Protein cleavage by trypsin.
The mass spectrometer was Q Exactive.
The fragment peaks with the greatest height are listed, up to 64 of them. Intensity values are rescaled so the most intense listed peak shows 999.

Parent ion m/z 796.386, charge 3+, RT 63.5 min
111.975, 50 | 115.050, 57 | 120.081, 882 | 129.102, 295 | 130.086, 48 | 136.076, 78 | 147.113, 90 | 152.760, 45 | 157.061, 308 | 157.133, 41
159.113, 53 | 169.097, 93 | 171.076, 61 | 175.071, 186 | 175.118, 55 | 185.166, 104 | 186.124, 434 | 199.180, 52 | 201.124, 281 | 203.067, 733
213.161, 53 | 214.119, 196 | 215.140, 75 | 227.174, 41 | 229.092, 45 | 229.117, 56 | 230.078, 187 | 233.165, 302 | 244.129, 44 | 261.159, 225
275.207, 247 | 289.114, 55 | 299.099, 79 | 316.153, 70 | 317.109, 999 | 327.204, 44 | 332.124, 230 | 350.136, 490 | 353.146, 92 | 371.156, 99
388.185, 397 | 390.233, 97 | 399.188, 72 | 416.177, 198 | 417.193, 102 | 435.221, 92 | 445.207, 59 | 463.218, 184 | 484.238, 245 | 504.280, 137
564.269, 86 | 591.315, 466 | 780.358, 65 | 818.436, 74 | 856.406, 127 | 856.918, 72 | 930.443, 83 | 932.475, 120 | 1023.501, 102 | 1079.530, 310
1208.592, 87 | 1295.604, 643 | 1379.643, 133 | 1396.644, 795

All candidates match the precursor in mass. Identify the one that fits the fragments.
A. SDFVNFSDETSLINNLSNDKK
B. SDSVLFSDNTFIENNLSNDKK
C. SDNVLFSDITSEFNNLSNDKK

C
Matched fragment ions of the b and y series: 9 for A, 8 for B and 15 for C.

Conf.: confident, 99%
Peak assignments: y1 at 147.113, y2 at 275.207, y3 at 390.233, y4 at 504.280, y5 at 591.315, y7 at 818.436, y8 at 932.475, y9 at 1079.530, y10 at 1208.592, y11 at 1295.604, y12 at 1396.644, y15 2+ at 856.406, b2 at 203.067, b3 at 317.109, b4 at 416.177, y1-H2O at 129.102, y1-NH3 at 130.086, y4-NH3 2+ at 244.129, y12-NH3 at 1379.643, b3-H2O at 299.099, a2 at 175.071, a3 at 289.114, a4 at 388.185, internal VL-CO at 185.166, internal NV-CO at 186.124, internal LS at 201.124, internal VL at 213.161, internal NV at 214.119, internal IT at 215.140, internal NN at 229.092, internal DI at 229.117, internal DN at 230.078, internal LF-CO at 233.165, internal LF at 261.159, internal SDI at 316.153, internal NVL at 327.204, internal FSD-H2O at 332.124, internal FSD at 350.136, internal SNDK at 445.207, internal LFSD at 463.218, immonium F at 120.081